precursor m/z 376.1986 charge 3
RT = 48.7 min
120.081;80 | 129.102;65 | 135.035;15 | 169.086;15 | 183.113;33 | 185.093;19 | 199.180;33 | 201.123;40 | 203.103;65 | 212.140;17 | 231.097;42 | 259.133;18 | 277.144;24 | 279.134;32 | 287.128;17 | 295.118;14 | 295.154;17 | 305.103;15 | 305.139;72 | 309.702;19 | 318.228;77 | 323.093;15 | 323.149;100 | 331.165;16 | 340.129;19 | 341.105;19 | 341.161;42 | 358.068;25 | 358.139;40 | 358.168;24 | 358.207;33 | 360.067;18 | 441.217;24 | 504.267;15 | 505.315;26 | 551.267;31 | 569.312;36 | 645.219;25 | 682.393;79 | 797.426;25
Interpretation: TEVDIKM(ox)KF
How sure: firm
PTMs: oxidation on M7
Calculated monoisotopic mass: 1125.5740 Da
Mass error: -0.0 ppm
Bonds covered: 5 of 8
From protein: Sterile alpha motif domain-containing protein 9-like (SAMD9L, Q8IVG5)
Location: 209-217
Protein's organism: Homo sapiens
Observed mass: 1125.574 Da
Order taken from the database: T1-E2, M7-F9
Peak labels:
120.081;80 imm(F) | 129.102;65 ? | 135.035;15 ? | 169.086;15 ? | 183.113;33 ? | 185.093;19 ? | 199.180;33 ? | 201.123;40 ? | 203.103;65 a2 | 212.140;17 ? | 231.097;42 b2 | 259.133;18 ? | 277.144;24 ? | 279.134;32 ? | 287.128;17 ? | 295.118;14 ? | 295.154;17 ? | 305.103;15 ? | 305.139;72 ? | 309.702;19 ? | 318.228;77 ? | 323.093;15 ? | 323.149;100 ? | 331.165;16 ? | 340.129;19 ? | 341.105;19 ? | 341.161;42 ? | 358.068;25 ? | 358.139;40 ? | 358.168;24 ? | 358.207;33 ? | 360.067;18 ? | 441.217;24 y3 | 504.267;15 y8-H2O++ | 505.315;26 y4-CH4SO | 551.267;31 ? | 569.312;36 y4 | 645.219;25 ? | 682.393;79 y5 | 797.426;25 y6

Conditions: Biological source: Homo sapiens. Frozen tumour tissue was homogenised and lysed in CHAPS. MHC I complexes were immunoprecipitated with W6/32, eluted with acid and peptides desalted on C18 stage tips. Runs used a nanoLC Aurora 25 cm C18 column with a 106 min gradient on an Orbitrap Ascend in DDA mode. Experimental condition: material: primary tumor tissue (large intestine); clinical group: colorectal adenocarcinoma; extract: HLA class I peptides (W6/32 immunoprecipitation). The peptides under study were measured in the absence of a protease digestion step. Mass spectrometer: Orbitrap Ascend.